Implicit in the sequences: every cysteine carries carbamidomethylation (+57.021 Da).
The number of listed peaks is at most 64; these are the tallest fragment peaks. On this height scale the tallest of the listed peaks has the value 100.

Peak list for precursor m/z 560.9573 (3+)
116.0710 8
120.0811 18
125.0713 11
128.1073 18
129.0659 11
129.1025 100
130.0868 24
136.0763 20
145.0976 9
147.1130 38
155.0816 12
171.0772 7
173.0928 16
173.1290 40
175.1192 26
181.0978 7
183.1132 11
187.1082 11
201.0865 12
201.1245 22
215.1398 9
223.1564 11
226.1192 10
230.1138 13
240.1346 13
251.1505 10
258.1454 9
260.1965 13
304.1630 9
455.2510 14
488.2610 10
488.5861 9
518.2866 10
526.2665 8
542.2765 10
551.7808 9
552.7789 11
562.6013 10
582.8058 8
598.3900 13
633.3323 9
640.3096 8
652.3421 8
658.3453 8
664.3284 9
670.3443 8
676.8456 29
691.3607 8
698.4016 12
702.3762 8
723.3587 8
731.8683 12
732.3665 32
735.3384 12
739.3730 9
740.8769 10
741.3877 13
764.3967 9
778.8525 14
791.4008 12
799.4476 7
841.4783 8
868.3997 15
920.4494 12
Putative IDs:
1. VTQSTEGHDQPQLIK: 99%
Mods: none; Chemical formula: C71H117N21O26; Theoretical neutral mass: 1679.8479 Da; Precursor error: +1.3 ppm; Measured neutral mass: 1679.850 Da
Matched peaks: 147.1130 y1 | 260.1965 y2 | 598.3900 y5 | 841.4783 y7 | 518.2866 y9(2+) | 582.8058 y10(2+) | 633.3323 y11(2+) | 676.8456 y12(2+) | 740.8769 y13(2+) | 791.4008 y14(2+) | 201.1245 b2 | 129.1025 y1-H2O | 130.0868 y1-NH3 | 731.8683 y13-H2O(2+) | 732.3665 y13-NH3(2+) | 183.1132 b2-H2O | 173.1290 a2

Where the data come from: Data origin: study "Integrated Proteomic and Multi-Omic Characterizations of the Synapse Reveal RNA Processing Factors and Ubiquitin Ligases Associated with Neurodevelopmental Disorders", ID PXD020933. The study's record names Homo sapiens and Mus musculus. PSD fractionation (sucrose/Triton/deoxycholate) or antibody immunoprecipitation from cortex lysate; SDS-PAGE, gel slices trypsin-digested, peptides extracted, stage-tip desalting; nanoLC (EASY-nLC1200) on Q Exactive Plus Orbitrap. Sample details: strain: hiPSC-derived induced neurons; material: induced neurons; time: 3 weeks; extract: postsynaptic density fraction. Digest: trypsin. Fragmented by HCD.